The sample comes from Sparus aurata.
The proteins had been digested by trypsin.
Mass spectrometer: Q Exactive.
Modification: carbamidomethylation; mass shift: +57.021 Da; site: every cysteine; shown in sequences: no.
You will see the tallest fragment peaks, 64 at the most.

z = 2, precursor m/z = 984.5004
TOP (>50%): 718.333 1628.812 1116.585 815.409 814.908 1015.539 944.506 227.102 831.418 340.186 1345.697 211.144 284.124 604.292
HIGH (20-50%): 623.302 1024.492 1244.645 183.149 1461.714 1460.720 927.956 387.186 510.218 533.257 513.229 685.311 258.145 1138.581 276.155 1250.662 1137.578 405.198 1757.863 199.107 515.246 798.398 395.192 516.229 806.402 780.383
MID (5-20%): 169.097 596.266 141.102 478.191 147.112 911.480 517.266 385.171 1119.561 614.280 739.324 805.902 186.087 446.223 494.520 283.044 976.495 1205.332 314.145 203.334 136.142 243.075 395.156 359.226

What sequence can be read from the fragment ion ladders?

From precursor m/z 984.5004 and charge 2+, the neutral mass comes to 1966.986 Da.

Here is the y series, read from the C-terminus and starting from water plus a proton (19.018):
y1 147.112: +128.094 = K
y2 276.155: +129.043 = E
y3 405.198: +129.043 = E
y4 533.257: +128.059 = Q
y5 604.292: +71.035 = A
y6 718.333: +114.041 = N
y7 831.418: +113.085 = L/I
y8 944.506: +113.088 = L/I
y9 1015.539: +71.033 = A
y10 1116.585: +101.046 = T
y11 1244.645: +128.060 = Q
y12 1345.697: +101.052 = T
y13 1460.720: +115.023 = D
y15 1628.812: +168.092 = a mass that would fit A + P
y16 1757.863: +129.051 = E
Last y -> MH+ (whole peptide): 210.13 = a mass that would fit L/I + P

b ladder, starting at 1.007 for a proton, read from the N-terminus:
b2 211.144: +210.137 = a mass that would fit L/I + P
b3 340.186: +129.042 = E
b 623.302: +283.116 = a mass that would fit P + W
b 1024.492: +401.190 = a gap of unknown composition
b 1137.578: +113.086 = L/I
b 1250.662: +113.084 = L/I

Together the steps give (210.137 Da)E(168.092 Da)DTQTALLNAQEEK, with each open stretch written as its mass. L is written for L/I.

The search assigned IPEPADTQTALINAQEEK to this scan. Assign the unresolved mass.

210.137: IP, 210.137 by calculation
168.092: PA, 168.090 by calculation
Peptide mass: 1966.985 Da (calculated).

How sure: 99%
Peak annotations:
y6	718.333
y15	1628.812
y10	1116.585
y15^2 iso1	815.409
y15^2	814.908
y9	1015.539
y8	944.506
int PE	227.102
y7	831.418
b3	340.186
y12	1345.697
b2	211.144
int PAD	284.124
y5	604.292
b6	623.302
b10	1024.492
y11	1244.645
a2	183.149
y13 iso1	1461.714
y13	1460.720
y17^2	927.956
y3-H2O	387.186
int PEPAD	510.218
y4	533.257
int PADTQ	513.229
y2-H2O	258.145
b11 iso1	1138.581
y2	276.155
b12	1250.662
b11	1137.578
y3	405.198
y16	1757.863
int PE-CO	199.107
y4-H2O	515.246
int PEPA	395.192
y4-NH3	516.229
y15-NH3^2	806.402
int PA	169.097
int PA-CO	141.102
y1	147.112
int PADT	385.171
b11-H2O	1119.561
int PADTQT	614.280
y15-H2O^2	805.902
int NA	186.087
int NAQ	314.145